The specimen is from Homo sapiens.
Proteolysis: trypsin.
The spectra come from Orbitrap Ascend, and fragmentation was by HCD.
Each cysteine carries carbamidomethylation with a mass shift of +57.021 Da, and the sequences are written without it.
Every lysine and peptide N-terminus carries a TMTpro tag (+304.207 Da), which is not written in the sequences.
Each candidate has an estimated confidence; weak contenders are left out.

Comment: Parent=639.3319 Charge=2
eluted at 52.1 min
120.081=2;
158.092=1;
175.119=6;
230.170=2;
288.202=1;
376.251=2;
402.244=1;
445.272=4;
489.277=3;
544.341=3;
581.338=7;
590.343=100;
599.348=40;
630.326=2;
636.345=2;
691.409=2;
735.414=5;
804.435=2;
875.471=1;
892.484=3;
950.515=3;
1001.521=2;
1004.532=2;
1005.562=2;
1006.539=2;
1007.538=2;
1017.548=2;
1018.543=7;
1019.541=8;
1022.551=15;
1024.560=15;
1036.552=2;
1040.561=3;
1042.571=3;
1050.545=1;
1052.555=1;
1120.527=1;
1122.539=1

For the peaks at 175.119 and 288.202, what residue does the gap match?
Delta = 113.083; match: leucine or isoleucine (L/I) (residue mass 113.084).

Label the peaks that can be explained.
y1 +R = 175.119, y2 +L = 288.202, y3 +N = 402.244, y4 +S = 489.277, y5 +F = 636.345, y6 +V = 735.414, b1 +A = 376.251, y1-17 = 158.092, y7-98 = 804.435, b2-98 = 445.272, b3-98 = 544.341, b4-98 = 691.409, b6-98 = 892.484, b7-98 = 1005.562, parent-98(2+) = 590.343, parent-18(2+) = 630.326, Imm-F = 120.081

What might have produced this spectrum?
  AS(ph)VFSNLR (99%)

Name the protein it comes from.
Formin-2 (FMN2, Q9NZ56), residues 72 to 79.